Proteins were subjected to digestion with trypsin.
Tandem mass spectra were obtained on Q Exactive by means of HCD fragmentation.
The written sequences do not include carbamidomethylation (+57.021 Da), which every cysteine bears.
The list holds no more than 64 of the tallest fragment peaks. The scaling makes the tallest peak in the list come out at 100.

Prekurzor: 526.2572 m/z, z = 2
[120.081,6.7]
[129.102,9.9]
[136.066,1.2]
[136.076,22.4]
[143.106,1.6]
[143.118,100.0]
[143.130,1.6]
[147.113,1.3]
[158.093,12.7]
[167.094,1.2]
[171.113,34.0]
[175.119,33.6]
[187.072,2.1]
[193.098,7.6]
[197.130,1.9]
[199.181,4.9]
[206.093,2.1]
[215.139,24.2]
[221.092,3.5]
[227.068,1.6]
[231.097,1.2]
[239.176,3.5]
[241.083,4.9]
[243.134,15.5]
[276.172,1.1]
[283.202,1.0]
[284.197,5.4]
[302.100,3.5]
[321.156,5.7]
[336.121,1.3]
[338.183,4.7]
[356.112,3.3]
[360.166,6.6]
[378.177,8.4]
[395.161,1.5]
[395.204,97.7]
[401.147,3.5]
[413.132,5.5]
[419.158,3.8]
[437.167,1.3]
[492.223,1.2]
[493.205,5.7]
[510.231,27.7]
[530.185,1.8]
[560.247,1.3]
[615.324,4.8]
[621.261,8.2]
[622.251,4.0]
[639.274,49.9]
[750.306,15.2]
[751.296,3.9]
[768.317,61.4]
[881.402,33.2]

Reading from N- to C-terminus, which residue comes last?
R = arginine.

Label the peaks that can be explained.
175.119 -> y(1) | 338.183 -> y(2) | 395.204 -> y(3) | 510.231 -> y(4) | 639.274 -> y(5) | 768.317 -> y(6) | 881.402 -> y(7) | 171.113 -> b(2) | 284.197 -> b(3) | 158.093 -> y(1)-NH3 | 321.156 -> y(2)-NH3 | 378.177 -> y(3)-NH3 | 492.223 -> y(4)-H2O | 493.205 -> y(4)-NH3 | 621.261 -> y(5)-H2O | 622.251 -> y(5)-NH3 | 750.306 -> y(6)-H2O | 751.296 -> y(6)-NH3 | 143.118 -> a(2) | 193.098 -> int. GY-CO | 215.139 -> int. LE-CO | 221.092 -> int. GY | 243.134 -> int. LE | 302.100 -> int. EDG | 336.121 -> int. DGY | 136.076 -> Imm-Y

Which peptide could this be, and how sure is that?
{"GLLEEDGYR": "99%"}

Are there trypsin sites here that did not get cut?
There are none.

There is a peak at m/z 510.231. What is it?
The peak at m/z 510.231 comes from y(4), that is, the last 4 residues (DGYR), charge 1+.

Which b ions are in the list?
b2 and b3.

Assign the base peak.
m/z 143.118 is a(2): the first 2 residues (GL), charge 1+, minus CO.